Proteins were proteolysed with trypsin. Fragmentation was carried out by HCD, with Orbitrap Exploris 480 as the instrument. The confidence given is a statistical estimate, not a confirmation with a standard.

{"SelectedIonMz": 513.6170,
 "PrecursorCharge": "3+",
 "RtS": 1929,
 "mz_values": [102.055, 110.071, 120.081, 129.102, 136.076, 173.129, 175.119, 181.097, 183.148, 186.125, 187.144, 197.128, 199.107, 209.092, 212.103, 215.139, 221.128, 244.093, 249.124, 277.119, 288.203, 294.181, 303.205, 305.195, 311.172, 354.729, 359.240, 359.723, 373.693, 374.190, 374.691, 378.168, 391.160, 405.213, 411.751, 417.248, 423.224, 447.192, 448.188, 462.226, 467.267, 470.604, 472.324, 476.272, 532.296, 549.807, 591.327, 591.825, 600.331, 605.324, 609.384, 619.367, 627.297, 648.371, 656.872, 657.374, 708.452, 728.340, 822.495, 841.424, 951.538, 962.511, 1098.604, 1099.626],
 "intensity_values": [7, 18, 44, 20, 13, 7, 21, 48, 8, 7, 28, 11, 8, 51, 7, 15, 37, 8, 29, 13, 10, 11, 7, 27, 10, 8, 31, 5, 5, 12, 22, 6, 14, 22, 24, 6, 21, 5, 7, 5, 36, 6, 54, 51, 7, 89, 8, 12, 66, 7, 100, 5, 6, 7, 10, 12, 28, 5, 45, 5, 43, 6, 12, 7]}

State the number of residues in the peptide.
Residues: 13.

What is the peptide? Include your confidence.
EPLTFENVHLAIR
Estimated probability: 0.99

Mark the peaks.
609.384 = y5+ | 549.807 = y9++ | 600.331 = y10++ | 472.324 = y4+ | 209.092 = b2-H2O+ | 476.272 = y8++ | 822.495 = y7+ | 120.081 = immonium F | 951.538 = y8+ | 221.128 = TF-CO internal | 467.267 = y8-H2O++ | 359.240 = y3+ | 249.124 = TF internal | 187.144 = LT-CO internal | 708.452 = y6+ | 305.195 = y5++ | 411.751 = y7++ | 175.119 = y1+ | 423.224 = b4-H2O+ | 110.071 = immonium H | 215.139 = LT internal | 391.160 = FEN internal | 277.119 = FE internal | 1098.604 = y9+ | 657.374 = y11++ iso1 | 197.128 = LT-H2O internal | 656.872 = y11++ | 288.203 = y2+ | 244.093 = EN internal | 591.327 = y10-H2O++ | 199.107 = a2+ | 354.729 = y6++ | 102.055 = a1+ | 470.604 = y12+++ | 378.168 = TFE internal